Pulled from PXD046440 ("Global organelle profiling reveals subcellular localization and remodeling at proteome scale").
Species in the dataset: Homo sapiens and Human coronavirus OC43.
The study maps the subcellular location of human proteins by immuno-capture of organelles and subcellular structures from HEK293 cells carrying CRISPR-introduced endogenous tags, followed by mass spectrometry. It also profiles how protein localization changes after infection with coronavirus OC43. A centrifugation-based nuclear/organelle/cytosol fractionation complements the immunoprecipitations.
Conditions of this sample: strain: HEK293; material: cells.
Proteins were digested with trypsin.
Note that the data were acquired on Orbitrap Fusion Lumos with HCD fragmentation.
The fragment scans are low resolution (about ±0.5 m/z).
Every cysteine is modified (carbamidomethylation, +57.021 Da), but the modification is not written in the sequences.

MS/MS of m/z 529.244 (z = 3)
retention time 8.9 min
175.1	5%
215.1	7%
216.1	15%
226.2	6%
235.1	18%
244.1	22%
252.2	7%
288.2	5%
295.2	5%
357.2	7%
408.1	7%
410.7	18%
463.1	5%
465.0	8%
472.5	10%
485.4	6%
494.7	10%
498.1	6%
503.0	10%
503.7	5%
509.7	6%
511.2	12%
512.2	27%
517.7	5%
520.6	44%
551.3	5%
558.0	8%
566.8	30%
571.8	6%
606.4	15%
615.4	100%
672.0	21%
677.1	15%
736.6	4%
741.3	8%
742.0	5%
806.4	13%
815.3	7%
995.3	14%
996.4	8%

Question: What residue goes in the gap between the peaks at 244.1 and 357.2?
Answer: The distance between the peaks is 113.1, which fits the residue mass of leucine or isoleucine (L/I), 113.1.

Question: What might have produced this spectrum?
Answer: {"NEIPHSCGEVCRK": "99%"}

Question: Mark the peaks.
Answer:
- 463.1: y3 +CRK
- 995.3: y8
- 498.1: y8 2+
- 566.8: y9 2+ +H
- 615.4: y10 2+ +P
- 672.0: y11 2+ +I
- 736.6: y12 2+ +E
- 244.1: b2 +NE
- 357.2: b3 +I
- 558.0: y9-H2O 2+
- 606.4: y10-H2O 2+
- 226.2: b2-H2O
- 216.1: a2
- 410.7: y10 3+ or b7-H2O 2+
- 996.4: y8 iso1